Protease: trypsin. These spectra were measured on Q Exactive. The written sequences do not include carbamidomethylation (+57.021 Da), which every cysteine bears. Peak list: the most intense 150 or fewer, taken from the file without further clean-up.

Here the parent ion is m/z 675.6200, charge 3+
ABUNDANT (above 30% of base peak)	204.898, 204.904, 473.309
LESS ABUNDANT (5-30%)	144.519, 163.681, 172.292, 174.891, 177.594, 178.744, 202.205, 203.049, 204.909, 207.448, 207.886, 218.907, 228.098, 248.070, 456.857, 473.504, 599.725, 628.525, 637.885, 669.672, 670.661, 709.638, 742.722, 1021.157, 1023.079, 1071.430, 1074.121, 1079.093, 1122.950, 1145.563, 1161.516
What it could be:
1. SCACGETNPNSCVDPTKK	possible
Peak identities:
b2	248.07
y4	473.31
y10	1145.56